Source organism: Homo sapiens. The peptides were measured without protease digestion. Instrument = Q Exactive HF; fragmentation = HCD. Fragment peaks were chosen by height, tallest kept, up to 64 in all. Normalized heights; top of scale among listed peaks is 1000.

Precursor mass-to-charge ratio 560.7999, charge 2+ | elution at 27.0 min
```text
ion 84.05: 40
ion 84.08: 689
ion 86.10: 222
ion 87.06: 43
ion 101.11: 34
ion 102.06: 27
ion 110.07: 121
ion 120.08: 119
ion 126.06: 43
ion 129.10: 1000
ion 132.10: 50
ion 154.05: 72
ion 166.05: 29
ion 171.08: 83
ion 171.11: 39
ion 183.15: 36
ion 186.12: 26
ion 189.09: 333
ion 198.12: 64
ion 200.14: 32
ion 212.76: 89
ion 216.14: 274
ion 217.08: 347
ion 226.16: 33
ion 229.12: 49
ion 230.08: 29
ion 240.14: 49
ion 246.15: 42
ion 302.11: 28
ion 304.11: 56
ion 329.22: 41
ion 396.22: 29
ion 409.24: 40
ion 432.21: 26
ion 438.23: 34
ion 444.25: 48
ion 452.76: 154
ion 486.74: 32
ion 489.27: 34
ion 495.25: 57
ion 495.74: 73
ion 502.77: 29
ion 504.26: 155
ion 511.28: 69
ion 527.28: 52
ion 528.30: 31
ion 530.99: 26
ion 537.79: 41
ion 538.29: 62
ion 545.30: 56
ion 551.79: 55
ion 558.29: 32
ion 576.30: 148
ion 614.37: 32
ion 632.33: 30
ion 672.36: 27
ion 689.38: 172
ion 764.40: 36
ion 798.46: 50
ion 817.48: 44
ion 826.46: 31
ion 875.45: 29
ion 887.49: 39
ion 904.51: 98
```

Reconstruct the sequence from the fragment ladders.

Precursor at m/z 560.7999 and 2+, hence neutral mass 1119.585 Da.

The y-ion series, read from the C-terminus, with a start of 19.018 (water plus a proton):
y1 132.10: +113.08 = L/I
y2 246.15: +114.05 = N
y4 489.27: +243.12 = possibly D + K, or G + W, or R + S
y5 576.30: +87.03 = S
y6 689.38: +113.08 = L/I
y7 817.48: +128.10 = K
y8 904.51: +87.03 = S
Whole peptide (MH+) minus the last y ion: 216.08 = possibly C + L/I, or D + T, or E + S

b series read N-terminus first; origin at a proton (1.007):
b2 217.08: +216.07 = possibly D + T, or E + S
b3 304.11: +87.03 = S
b4 432.21: +128.10 = K
b5 545.30: +113.09 = L/I
b6 632.33: +87.03 = S
b8 875.45: +243.12 = possibly D + K, or G + W, or R + S
Spacing between the final b ion and MH+ minus water: 227.13 = possibly A + R, or L/I + N, or Q + V

Result: <216.07>SKLS<243.12>NL, incomplete where a mass is shown. L = Leu or Ile.

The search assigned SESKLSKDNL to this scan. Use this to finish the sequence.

SE accounts for the 216.07 gap (calc. 216.075).
KD accounts for the 243.12 gap (calc. 243.122).
The peptide's calculated mass is 1119.577 Da.

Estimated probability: 99%
Assignments:
- y1, 132.10
- y2, 246.15
- y4, 489.27
- y5, 576.30
- y6, 689.38
- y7, 817.48
- y7++, 409.24
- y8, 904.51
- y8++, 452.76
- b2, 217.08
- b3, 304.11
- b4, 432.21
- b5, 545.30
- b6, 632.33
- b8, 875.45
- b8++, 438.23
- b9++, 495.25
- y2-NH3, 229.12
- y5-H2O, 558.29
- y6-NH3, 672.36
- y8-NH3, 887.49
- y8-NH3++, 444.25
- b5-H2O, 527.28
- b9-NH3++, 486.74
- a2, 189.09
- precursor-H2O++, 551.79
- internal SKL, 329.22
- E-H2O immonium, 84.05
- K-NH3 immonium, 84.08
- L/I immonium, 86.10
- N immonium, 87.06
- K immonium, 101.11
- E immonium, 102.06